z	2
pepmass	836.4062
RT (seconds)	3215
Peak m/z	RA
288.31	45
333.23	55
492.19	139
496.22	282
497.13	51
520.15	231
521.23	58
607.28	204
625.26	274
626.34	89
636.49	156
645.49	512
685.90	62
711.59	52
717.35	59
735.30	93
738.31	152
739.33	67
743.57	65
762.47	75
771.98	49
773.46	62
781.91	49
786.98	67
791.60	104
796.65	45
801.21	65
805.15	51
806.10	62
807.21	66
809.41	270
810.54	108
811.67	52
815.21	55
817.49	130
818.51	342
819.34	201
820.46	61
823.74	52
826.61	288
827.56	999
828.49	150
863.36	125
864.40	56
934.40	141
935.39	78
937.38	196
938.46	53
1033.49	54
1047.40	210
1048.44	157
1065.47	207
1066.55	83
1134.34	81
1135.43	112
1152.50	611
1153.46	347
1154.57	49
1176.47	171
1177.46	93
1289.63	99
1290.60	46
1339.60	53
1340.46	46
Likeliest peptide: [Gln->pyro-Glu]-QGTIHSQQAIEYGTR
Certainty: firm
Mods: cyclisation to pyroglutamate on the N-terminus | Mass error: -2.0 ppm | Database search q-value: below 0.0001 | Precursor neutral mass: 1670.798 Da | Order not fixed by the main ion series: Q1-I4, G13-R15
Ion assignments: precursor-H2O++ 827.56 | y10+ 1152.50 | y11++ 645.49 | y10+ iso1 1153.46 | y4+ 496.22 | y5+ 625.26 | y7+ 809.41 | b5+ 520.15 | b10+ 1047.40 | y9+ 1065.47 | b6+ 607.28 | y8+ 937.38 | b11+ 1176.47 | y11-H2O++ 636.49 | y6+ 738.31 | b9+ 934.40 | a5+ 492.19 | b8+ 863.36 | y10-NH3+ 1135.43 | y7+ iso1 810.54 | y11+ 1289.63 | b11+ iso1 1177.46 | b7+ 735.30 | y5+ iso1 626.34 | y9+ iso1 1066.55 | b9+ iso1 935.39 | y6+ iso1 739.33 | b7-H2O+ 717.35 | b5+ iso1 521.23 | b8+ iso1 864.40 | y3+ 333.23 | y8+ iso1 938.46 | b12+ 1339.60 | y4+ iso1 497.13 | b12+ iso1 1340.46 | y11+ iso1 1290.60

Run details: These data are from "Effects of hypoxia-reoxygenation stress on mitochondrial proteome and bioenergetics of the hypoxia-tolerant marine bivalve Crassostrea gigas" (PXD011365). Derived from Magallana gigas. The sample: material: gill mitochondria; extract: phosphoprotein-enriched mitochondrial proteins. Digestion enzyme: trypsin. Peptide fragmentation: CID. MS2 resolution: low (0.5 m/z tolerance).